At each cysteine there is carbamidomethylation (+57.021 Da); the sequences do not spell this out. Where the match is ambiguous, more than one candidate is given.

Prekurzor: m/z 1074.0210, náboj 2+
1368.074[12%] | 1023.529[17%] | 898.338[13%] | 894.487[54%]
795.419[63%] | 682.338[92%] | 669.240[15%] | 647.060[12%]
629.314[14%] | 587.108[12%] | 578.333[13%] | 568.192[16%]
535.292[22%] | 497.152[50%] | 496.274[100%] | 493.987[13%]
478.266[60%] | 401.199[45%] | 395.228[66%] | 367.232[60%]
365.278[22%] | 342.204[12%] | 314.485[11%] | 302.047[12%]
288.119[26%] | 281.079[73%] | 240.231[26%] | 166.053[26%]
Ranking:
  [Gln->pyro-Glu]-QAVITGELVEIITGATASEDM[Oxidation] (prob. 99%)
Molecular formula: C91H151N21O36S
Calculated mass: 2146.0351 Da
Precursor error: -3.6 ppm
Bonds covered: 12 of 20
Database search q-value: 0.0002
From protein: ATP synthase subunit gamma (BJF96_g4716, A0A2J8DV25)
Order not shown by the fragments: Q1-I4, G6-E7, T13-A15, S18-E19
Peak assignments:
1368.074[12%] = none | 1023.529[17%] = b10 | 898.338[13%] = y9 | 894.487[54%] = b9
795.419[63%] = b8 | 682.338[92%] = b7 | 669.240[15%] = y6 | 647.060[12%] = none
629.314[14%] = none | 587.108[12%] = none | 578.333[13%] = none | 568.192[16%] = y5
535.292[22%] = b6-H2O | 497.152[50%] = y4 | 496.274[100%] = b5 | 493.987[13%] = none
478.266[60%] = b5-H2O | 401.199[45%] = int ITGE | 395.228[66%] = b4 | 367.232[60%] = a4
365.278[22%] = none | 342.204[12%] = none | 314.485[11%] = none | 302.047[12%] = none
288.119[26%] = int TGE | 281.079[73%] = y2 | 240.231[26%] = none | 166.053[26%] = y1

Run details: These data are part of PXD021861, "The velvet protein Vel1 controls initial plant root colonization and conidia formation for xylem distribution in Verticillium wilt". Organism: Verticillium dahliae JR2. The sample: strain: JR2; material: mycelium; medium: potato dextrose medium; time: 72 h growth; extract: GFP-Trap affinity pull-down. Enzyme: trypsin. These spectra were measured on Q Exactive HF. Multiply charged fragments may be listed at their singly charged m/z, since the data were charge-deconvoluted.